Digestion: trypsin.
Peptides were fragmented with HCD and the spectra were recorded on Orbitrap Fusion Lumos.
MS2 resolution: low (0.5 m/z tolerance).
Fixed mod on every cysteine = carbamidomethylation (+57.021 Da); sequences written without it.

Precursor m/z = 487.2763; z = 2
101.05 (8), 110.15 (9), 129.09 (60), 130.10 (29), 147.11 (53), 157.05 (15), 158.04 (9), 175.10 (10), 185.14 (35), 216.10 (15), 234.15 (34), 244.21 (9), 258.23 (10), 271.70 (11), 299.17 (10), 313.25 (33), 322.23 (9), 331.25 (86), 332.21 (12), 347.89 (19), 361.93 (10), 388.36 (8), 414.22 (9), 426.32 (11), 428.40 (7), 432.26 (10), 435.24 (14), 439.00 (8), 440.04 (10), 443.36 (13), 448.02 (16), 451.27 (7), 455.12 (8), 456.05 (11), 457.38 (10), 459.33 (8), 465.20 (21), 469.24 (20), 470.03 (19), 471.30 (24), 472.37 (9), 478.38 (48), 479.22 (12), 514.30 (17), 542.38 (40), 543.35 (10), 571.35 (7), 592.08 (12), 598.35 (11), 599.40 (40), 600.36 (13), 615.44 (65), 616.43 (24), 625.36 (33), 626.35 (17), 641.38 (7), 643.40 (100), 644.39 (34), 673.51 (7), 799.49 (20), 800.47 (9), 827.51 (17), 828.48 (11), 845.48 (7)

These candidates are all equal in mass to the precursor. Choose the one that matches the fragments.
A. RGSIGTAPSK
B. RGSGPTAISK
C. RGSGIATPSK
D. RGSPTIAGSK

RGSGIATPSK, listed as C.

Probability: 99%
Peaks accounted for: y1 = 147.11, y2 = 234.15, y3 = 331.25, y4 = 432.26, y6 = 616.43, y7 = 673.51, b5 = 471.30, b6 = 542.38, b7 = 643.40, b9 = 827.51, y6-17 = 599.40, b7-18 = 625.36, a5 = 443.36, a1 or y1-18 = 129.09, y3-18 or b7-18^2+ = 313.25, b9^2+ or y4-18 = 414.22, y9-18 or a9 = 799.49, precursor-18^2+ = 478.38, b5 13C = 472.37, b6 13C = 543.35, y6-17 13C = 600.36, b7 13C = 644.39, b9 13C = 828.48